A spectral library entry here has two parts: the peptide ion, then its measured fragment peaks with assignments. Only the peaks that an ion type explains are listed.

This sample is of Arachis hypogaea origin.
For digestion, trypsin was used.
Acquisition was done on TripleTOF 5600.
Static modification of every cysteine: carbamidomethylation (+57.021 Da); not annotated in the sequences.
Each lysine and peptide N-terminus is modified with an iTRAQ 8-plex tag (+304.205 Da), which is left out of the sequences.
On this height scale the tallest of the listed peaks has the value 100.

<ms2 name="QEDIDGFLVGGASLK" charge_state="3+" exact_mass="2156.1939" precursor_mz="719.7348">
<productMz>451.310 962.474 836.508 905.438 1109.540 1081.540 651.428 935.584 562.304 790.426 722.469 1222.620 659.332 1321.704 762.422 779.508 887.440</productMz>
<I>100 80 52 50 48 34 24 20 18 17 15 14 12 12 10 10 10</I>
<ann>"y1" "b6" "y6" "b5" "b7" "a7" "y3" "y7" "b2" "b4" "y4" "b8" "b3-18" "b9" "a4" "y5" "b5-18"</ann>
</ms2>
Match probability: 0.99

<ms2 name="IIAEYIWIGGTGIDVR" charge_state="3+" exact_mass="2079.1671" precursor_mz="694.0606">
<productMz>274.187 159.089 418.291 731.449 531.377 774.417 894.524 136.074 1007.619 175.117 1073.583 887.490 158.093 717.386 660.374 257.163</productMz>
<I>100 89 73 64 55 53 50 43 30 26 17 16 12 11 8 7</I>
<ann>"y2" "W immonium" "b1" "b4" "b2" "y8" "b5" "Y immonium" "b6" "y1" "y10" "y9" "y1-17" "y7" "y6" "y2-17"</ann>
</ms2>
Match probability: 0.99